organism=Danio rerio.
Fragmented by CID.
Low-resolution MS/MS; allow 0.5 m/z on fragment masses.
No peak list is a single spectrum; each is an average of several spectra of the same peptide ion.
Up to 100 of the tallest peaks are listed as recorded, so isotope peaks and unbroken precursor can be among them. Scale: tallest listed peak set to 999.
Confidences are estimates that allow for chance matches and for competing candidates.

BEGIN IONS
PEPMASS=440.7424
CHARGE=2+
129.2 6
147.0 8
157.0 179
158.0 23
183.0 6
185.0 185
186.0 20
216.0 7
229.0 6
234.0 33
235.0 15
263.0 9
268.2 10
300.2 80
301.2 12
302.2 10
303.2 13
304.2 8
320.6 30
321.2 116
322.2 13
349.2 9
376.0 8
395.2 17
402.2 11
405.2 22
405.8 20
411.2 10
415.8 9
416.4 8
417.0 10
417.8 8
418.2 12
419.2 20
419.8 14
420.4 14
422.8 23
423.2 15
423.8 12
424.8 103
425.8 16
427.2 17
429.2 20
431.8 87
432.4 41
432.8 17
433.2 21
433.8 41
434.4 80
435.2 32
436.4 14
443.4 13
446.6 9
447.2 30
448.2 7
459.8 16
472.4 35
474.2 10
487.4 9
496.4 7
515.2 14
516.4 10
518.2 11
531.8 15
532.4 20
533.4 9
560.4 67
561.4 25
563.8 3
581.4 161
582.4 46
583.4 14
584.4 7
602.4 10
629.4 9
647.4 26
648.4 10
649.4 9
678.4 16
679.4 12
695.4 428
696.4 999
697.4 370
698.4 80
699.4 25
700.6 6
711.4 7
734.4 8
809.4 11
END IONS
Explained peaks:
234.0	y2 +SK
321.2	y3 +S
434.4	y4 +I
581.4	y5 +F
696.4	y6 +D
405.2	y7(2+) +L
185.0	b2 +AL
300.2	b3 +D
447.2	b4 +F
560.4	b5 +I
647.4	b6 +S
429.2	b4-18
157.0	a2
532.4	a5
431.8	parent-18(2+)
435.2	y4 13C
448.2	b4 13C
561.4	b5 13C
582.4	y5 13C
648.4	b6 13C
697.4	y6 13C
Candidate peptides:
* ALDFISSK (prob. 0.99)
Mods: none
Elemental formula: C40H65N9O13
Share of listed intensity explained: 63%
Bonds covered: 6 of 7
Residues the ladder does not order: S7-K8